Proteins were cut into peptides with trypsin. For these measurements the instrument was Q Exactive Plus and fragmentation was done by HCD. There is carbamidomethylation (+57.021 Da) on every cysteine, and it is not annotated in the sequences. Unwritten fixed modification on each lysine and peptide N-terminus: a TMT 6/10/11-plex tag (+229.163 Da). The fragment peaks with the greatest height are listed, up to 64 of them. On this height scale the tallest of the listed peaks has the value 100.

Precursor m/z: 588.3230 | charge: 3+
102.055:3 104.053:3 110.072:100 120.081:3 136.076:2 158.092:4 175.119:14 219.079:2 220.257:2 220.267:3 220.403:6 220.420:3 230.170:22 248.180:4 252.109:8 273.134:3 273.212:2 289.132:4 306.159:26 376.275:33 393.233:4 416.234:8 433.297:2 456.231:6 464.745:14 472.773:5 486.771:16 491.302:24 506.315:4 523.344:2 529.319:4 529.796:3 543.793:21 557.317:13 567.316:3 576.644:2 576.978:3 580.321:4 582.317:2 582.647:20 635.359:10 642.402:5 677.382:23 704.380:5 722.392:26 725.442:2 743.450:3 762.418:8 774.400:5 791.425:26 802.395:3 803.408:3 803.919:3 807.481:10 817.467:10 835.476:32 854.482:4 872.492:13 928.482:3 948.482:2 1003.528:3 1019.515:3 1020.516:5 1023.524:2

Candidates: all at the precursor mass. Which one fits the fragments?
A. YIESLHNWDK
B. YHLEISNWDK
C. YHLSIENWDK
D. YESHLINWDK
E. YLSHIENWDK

Choice A, YIESLHNWDK. In terms of matched b and y ions, the counts are 13 for A, 7 for B, 7 for C, 7 for D and 8 for E.

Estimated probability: 0.99
Marked peaks:
102.055	Imm-E
110.072	Imm-H
136.076	Imm-Y
230.170	tag ion
252.109	HN internal
376.275	y1
393.233	b1
456.231	y5-NH3++
464.745	y5++
486.771	b6++
491.302	y2
506.315	b2
543.793	b7++
582.317	prec-H2O+++
582.647	prec-NH3+++
635.359	b3
677.382	y3
704.380	b4-H2O
722.392	b4
774.400	y4-NH3
791.425	y4
807.481	a5
817.467	b5-H2O
835.476	b5
928.482	y5